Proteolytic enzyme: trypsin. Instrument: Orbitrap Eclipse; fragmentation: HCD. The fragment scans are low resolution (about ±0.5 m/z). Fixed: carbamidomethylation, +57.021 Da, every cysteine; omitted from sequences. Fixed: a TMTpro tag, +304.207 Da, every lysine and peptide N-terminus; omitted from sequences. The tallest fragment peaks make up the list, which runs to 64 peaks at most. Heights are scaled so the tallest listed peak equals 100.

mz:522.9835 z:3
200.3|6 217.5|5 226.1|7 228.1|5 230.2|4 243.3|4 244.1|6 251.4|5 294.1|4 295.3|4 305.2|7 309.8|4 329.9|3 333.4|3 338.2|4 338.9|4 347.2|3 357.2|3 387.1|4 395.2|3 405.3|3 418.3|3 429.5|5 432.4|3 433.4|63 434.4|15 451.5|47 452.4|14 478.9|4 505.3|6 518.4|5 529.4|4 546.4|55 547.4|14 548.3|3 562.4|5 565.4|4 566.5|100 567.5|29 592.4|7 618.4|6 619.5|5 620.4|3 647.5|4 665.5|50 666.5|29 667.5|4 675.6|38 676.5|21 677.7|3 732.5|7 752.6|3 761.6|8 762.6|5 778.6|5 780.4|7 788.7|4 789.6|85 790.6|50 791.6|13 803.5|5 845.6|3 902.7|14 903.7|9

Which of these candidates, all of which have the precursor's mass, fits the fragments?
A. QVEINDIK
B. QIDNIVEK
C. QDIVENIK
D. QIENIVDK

D, namely QIENIVDK.

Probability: 0.99
Fragment matches:
566.5 y2
789.6 b4
433.4 b1
546.4 b2
665.5 y3
790.6 b4 isotope
451.5 y1
675.6 b3
567.5 y2 isotope
676.5 b3 isotope
434.4 b1 isotope
547.4 b2 isotope
902.7 b5
452.4 y1 isotope
903.7 b5 isotope
518.4 a2
778.6 y4
529.4 b2-NH3